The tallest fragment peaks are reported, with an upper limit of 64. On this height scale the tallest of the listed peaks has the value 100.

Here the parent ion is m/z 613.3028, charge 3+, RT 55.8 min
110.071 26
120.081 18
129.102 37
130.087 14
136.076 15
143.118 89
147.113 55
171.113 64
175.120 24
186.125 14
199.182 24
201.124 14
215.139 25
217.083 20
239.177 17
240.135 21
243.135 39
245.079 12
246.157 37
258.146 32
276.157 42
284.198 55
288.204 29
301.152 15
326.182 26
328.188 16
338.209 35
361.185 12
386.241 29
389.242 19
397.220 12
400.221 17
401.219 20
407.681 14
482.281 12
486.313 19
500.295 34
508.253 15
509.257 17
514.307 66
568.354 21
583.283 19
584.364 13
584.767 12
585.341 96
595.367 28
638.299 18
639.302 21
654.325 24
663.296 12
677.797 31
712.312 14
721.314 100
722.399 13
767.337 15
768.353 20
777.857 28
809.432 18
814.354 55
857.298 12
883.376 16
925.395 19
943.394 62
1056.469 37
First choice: GIIISGEDDESHPAEIR (confidence 0.99)
PTMs: none
Monoisotopic mass: 1836.8854 Da
Precursor mass error: +0.7 ppm
Intensity explained: 37%
Bonds covered: 10 of 16
Protein: PITH domain-containing protein 1 (pithd1, Q6NYX8)
Order not shown by the fragments: G1-I2, G6-E7, D8-E10, P13-E15
Peak annotations: 110.07 H immonium, 143.12 a2+, 171.11 b2+, 175.12 y1+, 240.14 ISG-H2O internal, 258.15 ISG internal, 284.20 b3+, 288.20 y2+, 400.22 y3-NH3+, 584.77 y10++, 585.34 y5+, 677.80 y12++, 712.31 y13-H2O++, 721.31 y13++, 722.40 y6+, 777.86 y14++, 809.43 y7+

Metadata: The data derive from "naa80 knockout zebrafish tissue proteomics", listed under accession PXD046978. The sample was prepared from Danio rerio. Experimental condition: material: gut; genotype: wild type. Digestion of the proteins employed trypsin. Fragment spectra were generated by HCD and measured on Orbitrap Exploris 480.